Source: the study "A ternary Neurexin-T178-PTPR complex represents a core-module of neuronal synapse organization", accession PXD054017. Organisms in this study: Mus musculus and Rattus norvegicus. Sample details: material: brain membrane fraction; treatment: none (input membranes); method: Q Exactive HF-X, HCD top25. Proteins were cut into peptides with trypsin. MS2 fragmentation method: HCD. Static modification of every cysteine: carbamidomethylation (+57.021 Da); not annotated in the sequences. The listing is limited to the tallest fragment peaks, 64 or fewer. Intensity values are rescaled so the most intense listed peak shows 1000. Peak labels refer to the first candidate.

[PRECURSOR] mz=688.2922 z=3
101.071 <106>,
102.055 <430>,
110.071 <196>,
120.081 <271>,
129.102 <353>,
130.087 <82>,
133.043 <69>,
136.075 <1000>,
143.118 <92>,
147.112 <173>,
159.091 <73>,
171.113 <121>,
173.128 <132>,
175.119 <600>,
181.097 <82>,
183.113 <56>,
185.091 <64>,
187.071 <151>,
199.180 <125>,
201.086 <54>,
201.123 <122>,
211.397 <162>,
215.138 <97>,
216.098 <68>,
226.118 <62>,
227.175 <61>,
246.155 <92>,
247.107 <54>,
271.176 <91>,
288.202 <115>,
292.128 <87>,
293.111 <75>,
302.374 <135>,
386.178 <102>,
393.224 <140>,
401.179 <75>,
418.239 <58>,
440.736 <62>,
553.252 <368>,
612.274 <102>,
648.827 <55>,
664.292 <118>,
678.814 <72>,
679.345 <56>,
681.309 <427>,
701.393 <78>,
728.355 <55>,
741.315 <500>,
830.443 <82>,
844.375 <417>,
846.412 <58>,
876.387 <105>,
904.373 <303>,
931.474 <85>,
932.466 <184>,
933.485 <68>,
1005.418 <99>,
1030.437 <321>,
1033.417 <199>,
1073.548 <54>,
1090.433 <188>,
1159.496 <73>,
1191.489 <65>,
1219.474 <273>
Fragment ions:
175.119,y(1)
246.155,y(2)
393.224,y(3)
553.252,y(4)
681.309,y(5)
844.375,y(6)
1030.437,y(8)
1159.496,y(9)
386.178,b(4)
612.274,b(6)
741.315,b(7)
904.373,b(8)
1033.417,b(9)
1090.433,b(10)
1219.474,b(11)
664.292,y(5)-NH3
876.387,a(8)
1005.418,a(9)
1191.489,a(11)
187.071,internal-EG
292.128,internal-YQ
293.111,internal-EY
101.071,imm Q
102.055,imm E
120.081,imm F
133.043,imm C(cam)
136.075,imm Y
Best hit: S[Formyl]GGRPEEYEGEYQCFAR
Certainty: low, 40%
Competing matches: [Formyl]-SGGRPEEYEGEYQCFAR (very low, 35%); anything else (very low, 25%)
The peaks do not settle the modification site.